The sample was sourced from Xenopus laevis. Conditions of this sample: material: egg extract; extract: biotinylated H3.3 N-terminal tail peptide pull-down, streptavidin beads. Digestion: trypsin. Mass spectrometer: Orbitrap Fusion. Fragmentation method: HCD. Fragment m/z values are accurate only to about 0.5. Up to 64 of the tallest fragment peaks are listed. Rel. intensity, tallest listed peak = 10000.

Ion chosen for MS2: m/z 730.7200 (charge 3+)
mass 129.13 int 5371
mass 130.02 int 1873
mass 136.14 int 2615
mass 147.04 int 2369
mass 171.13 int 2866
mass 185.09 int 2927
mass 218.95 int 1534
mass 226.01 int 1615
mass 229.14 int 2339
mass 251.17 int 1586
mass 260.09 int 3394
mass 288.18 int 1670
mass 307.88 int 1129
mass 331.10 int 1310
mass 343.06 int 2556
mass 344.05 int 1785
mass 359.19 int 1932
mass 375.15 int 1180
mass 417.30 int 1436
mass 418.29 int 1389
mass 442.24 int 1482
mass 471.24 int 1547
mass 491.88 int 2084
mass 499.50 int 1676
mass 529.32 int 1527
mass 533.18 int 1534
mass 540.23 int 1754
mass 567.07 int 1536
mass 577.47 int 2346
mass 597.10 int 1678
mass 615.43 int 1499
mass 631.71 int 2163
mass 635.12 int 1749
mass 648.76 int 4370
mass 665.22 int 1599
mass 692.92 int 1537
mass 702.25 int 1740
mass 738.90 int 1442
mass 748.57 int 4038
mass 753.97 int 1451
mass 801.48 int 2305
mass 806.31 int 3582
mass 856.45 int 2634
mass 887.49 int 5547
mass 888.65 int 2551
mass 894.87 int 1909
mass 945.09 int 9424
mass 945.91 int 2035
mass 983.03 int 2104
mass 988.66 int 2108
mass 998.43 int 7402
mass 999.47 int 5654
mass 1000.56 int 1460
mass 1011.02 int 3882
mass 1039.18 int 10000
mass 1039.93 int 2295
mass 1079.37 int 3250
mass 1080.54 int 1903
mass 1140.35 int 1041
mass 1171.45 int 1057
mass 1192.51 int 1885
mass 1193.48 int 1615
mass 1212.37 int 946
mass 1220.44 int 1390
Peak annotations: 147.04 y1; 260.09 y2; 359.19 y3; 998.43 y9; 748.57 y13^2; 887.49 y15^2; 945.09 y16^2; 1011.02 y17^2; 1039.18 y18^2; 1079.37 b9; 540.23 b9^2; 1192.51 b10; 471.24 y4-NH3; 499.50 y13^3 or y9^2; 806.31 y14^2 or b7-H2O; 136.14 imm. Y; 999.47 y9 iso1; 1080.54 b9 iso1; 1193.48 b10 iso1
Top candidate: LGMDYDERVLPSIVNEVLK [0.99]
Cleavages seen: 10 of 18
Source protein: Prohibitin (phb2.S, Q6DEB3)
Residues: 124-142
Organism: Xenopus laevis
Order not shown by the fragments: Y5-D6, E7-V9, P11-E16